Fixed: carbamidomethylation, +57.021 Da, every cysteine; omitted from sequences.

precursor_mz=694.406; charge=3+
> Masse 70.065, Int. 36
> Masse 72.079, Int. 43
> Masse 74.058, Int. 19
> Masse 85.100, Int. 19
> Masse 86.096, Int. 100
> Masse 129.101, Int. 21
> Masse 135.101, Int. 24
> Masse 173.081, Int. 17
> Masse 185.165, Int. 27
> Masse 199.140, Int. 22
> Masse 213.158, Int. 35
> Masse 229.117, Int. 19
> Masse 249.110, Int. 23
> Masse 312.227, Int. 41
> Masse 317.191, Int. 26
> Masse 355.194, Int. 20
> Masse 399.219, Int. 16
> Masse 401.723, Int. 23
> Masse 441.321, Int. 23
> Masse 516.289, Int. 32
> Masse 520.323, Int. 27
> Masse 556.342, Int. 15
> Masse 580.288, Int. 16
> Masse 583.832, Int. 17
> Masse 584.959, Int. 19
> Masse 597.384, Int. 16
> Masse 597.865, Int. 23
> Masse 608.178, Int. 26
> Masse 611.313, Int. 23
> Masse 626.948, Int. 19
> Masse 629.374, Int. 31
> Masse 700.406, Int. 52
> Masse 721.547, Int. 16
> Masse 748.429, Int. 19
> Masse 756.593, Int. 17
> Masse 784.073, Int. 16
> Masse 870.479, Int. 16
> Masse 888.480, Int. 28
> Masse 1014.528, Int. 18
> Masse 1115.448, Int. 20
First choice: IVVVGAGSAGLGVLSTAIQAAAR
Match probability: 90%
Lower-ranked matches: none found
Mods: none
Elemental formula: C91H161N27O28
Monoisotopic mass: 2080.2004 Da
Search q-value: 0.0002
Neutral mass: 2080.196 Da
Peak assignments:
317.191	y3
516.289	y5
629.374	y6
700.406	y7
888.480	y9
213.158	b2
312.227	b3
870.479	y9-H2O
185.165	a2
72.079	immonium V
86.096	immonium L/I

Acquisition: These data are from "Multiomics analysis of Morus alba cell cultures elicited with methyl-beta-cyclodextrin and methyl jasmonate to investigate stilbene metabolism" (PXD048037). Taxonomy: Morus alba. Experimental condition: material: suspension culture cells; extract: total protein, phenol extraction, tryptic digest; time: 72 h. The protein sample was treated with trypsin for digestion. Tandem mass spectra were obtained on 6550 iFunnel Q-TOF LC/MS by means of CID fragmentation.